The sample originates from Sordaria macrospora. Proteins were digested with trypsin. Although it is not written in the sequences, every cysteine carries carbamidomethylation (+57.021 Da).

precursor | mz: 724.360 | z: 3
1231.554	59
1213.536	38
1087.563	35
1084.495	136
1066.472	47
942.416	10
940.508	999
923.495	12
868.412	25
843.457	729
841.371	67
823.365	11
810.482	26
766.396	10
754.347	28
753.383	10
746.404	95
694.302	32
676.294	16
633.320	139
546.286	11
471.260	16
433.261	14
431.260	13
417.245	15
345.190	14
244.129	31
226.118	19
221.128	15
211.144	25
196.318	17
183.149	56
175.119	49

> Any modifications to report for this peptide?
No, there is none to report.

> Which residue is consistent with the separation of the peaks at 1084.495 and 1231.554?
Gap 147.059: phenylalanine (F), residue mass 147.068.

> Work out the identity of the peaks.
175.12 [y_1], 417.25 [y_3], 546.29 [y_4], 633.32 [y_5], 746.40 [y_6], 843.46 [y_7], 940.51 [y_8], 244.13 [b_3], 753.38 [b_7], 868.41 [b_8], 1084.50 [b_10], 1231.55 [b_11], 226.12 [b_3-H2O], 1066.47 [b_10-H2O], 183.15 [internal PI-CO], 211.14 [internal PI]

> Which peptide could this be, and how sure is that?
AATFSKFDSEFPPISELER, firm

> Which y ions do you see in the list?
y1, y3, y4, y5, y6, y7 and y8.

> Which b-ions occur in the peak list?
b3, b7, b8, b10 and b11.

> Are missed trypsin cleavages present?
Yes, 1; the enzyme did not cut after K6.